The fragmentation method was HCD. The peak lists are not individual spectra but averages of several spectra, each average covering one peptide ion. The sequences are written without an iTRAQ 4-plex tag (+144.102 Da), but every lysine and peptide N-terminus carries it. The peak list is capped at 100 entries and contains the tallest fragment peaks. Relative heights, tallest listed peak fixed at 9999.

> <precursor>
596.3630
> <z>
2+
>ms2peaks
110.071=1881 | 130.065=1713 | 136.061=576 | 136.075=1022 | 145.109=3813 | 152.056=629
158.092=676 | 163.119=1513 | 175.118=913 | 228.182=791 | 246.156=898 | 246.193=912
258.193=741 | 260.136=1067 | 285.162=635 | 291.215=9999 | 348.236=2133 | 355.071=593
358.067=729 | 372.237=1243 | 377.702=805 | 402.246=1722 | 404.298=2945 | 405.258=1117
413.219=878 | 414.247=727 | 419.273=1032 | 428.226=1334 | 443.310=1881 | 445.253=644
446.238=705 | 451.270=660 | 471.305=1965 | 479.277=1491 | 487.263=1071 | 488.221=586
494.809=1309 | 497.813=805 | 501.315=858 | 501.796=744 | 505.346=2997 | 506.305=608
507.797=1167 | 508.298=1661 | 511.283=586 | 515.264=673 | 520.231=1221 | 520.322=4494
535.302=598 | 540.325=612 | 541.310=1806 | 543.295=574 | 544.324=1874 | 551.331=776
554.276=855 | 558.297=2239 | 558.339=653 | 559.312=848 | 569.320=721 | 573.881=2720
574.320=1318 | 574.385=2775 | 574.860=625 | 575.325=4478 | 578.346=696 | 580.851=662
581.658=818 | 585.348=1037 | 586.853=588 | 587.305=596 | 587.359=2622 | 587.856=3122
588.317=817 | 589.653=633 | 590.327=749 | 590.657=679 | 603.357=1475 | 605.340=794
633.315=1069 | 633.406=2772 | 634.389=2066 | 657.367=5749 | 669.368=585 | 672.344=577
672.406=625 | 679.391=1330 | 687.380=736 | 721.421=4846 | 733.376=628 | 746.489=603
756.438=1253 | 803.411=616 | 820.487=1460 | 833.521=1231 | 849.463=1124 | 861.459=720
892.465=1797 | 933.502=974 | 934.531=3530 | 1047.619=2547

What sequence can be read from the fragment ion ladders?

The precursor has m/z 596.3630 and charge 2+, which gives a neutral mass of 1190.711 Da.

y ions, from the C-terminus, starting at water plus a proton (19.018):
y1 291.215: +272.197 = K(+144.10)
y2 404.298: +113.083 = L/I
y3 505.346: +101.048 = T
y4 634.389: +129.043 = E
y5 721.421: +87.032 = S
y6 820.487: +99.066 = V
y7 934.531: +114.044 = N
Between the last y ion and the whole peptide (MH+): 257.19 = L/I with the terminal +144.10

The b-ion series, read from the N-terminus, with a start of 1.007 (one proton):
b1 258.193: +257.186 = L/I with the terminal +144.10
b2 372.237: +114.044 = N
b3 471.305: +99.068 = V
b4 558.339: +87.034 = S
b5 687.380: +129.041 = E
End of the b ladder to MH+ - H2O: 486.33 = unidentified residues

The matching sequence is INVSETLK, which has a calculated mass of 1190.711 Da. Note that the steps do not separate L from I.

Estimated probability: 99%
Marked peaks: 291.215 -> y1 | 404.298 -> y2 | 505.346 -> y3 | 634.389 -> y4 | 721.421 -> y5 | 820.487 -> y6 | 934.531 -> y7 | 258.193 -> b1 | 372.237 -> b2 | 471.305 -> b3 | 558.339 -> b4 | 687.380 -> b5 | 540.325 -> b4-H2O | 541.310 -> b4-NH3 | 669.368 -> b5-H2O | 443.310 -> a3 | 587.359 -> parent-H2O^2 | 145.109 -> whole tag | 587.856 -> parent-H2O^2 13C